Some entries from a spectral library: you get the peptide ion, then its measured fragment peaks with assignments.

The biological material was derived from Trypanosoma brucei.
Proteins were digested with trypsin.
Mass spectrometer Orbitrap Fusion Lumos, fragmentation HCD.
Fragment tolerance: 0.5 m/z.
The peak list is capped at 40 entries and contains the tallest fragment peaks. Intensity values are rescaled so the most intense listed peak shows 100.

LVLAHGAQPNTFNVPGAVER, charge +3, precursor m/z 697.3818
175.27 : 13 y1, 185.27 : 17 a2, 186.25 : 7, 199.27 : 5 b4++, 212.26 : 9
213.29 : 12 b2, 226.24 : 7, 262.23 : 6, 295.27 : 8, 313.29 : 7
314.81 : 16 y6++, 315.42 : 6, 325.29 : 6, 326.30 : 5, 394.33 : 7
531.38 : 18 y5, 534.40 : 8 b5, 542.77 : 5, 552.09 : 8 b11++, 560.43 : 7
574.40 : 5, 578.38 : 9, 602.62 : 5 y11++, 611.47 : 9 y6-NH3, 628.46 : 100 y6
629.41 : 35 y6 13C, 630.41 : 7, 662.44 : 12 b7, 663.41 : 6 b7 13C, 679.48 : 9
680.37 : 7, 688.62 : 6, 727.54 : 11 y7, 790.56 : 34 b8, 791.53 : 17 b8 13C
841.55 : 26 y8, 842.54 : 13 y8 13C, 988.60 : 9 y9, 989.60 : 6 y9 13C, 1084.66 : 6 b11-H2O
Confidence in the match: secure, 99%

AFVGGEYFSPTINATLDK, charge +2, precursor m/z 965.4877
175.13 : 24, 187.13 : 25, 191.13 : 57 a2, 219.18 : 86 b2, 228.17 : 19
244.18 : 20 y2-H2O, 262.15 : 23 y2, 302.16 : 19, 315.16 : 20, 343.21 : 20
366.32 : 27, 389.17 : 42, 390.20 : 29, 441.27 : 24, 476.32 : 21 y4
547.36 : 21 y5, 561.30 : 20 b6, 625.33 : 21, 661.40 : 61 y6, 731.41 : 47
732.38 : 34, 741.40 : 23, 795.50 : 22, 813.37 : 23, 837.54 : 19
878.48 : 31, 947.63 : 21, 948.59 : 23, 949.56 : 38, 950.50 : 31
972.58 : 100 y9, 973.57 : 59 y9 13C, 1059.61 : 87 y10, 1060.64 : 48 y10 13C, 1206.69 : 63 y11
1207.70 : 40 y11 13C, 1369.76 : 39 y12, 1370.72 : 37 y12 13C, 1612.91 : 37 y15, 1613.87 : 21 y15 13C
Confidence in the match: secure, 99%

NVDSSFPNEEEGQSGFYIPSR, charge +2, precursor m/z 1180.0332
175.13 : 8 y1, 186.16 : 14 a2, 214.17 : 19 b2, 262.12 : 7 y2, 272.12 : 8
329.20 : 15 b3, 331.11 : 6, 341.20 : 13 y3-H2O, 359.21 : 100 y3, 360.14 : 11 y3 13C
467.26 : 8, 470.26 : 8, 472.35 : 18 y4, 485.20 : 10 b5-H2O, 486.33 : 7
599.33 : 7, 632.33 : 9 b6-H2O, 635.38 : 11 y5, 782.53 : 6 y6, 839.50 : 10 y7
855.64 : 11 y15++, 926.50 : 14 y8, 927.48 : 7 y8 13C, 929.19 : 8 y16++, 1054.58 : 6 y9
1111.61 : 21 y10, 1112.64 : 7 y10 13C, 1240.64 : 17 y11, 1241.70 : 9 y11 13C, 1369.71 : 14 y12
1370.71 : 11 y12 13C, 1498.76 : 9 y13, 1499.72 : 8 y13 13C, 1612.85 : 6 y14, 1692.81 : 7 y15-NH3
1709.87 : 80 y15, 1710.87 : 88 y15 13C, 1711.84 : 24, 1856.91 : 9 y16, 1857.96 : 10 y16 13C
Confidence in the match: secure, 99%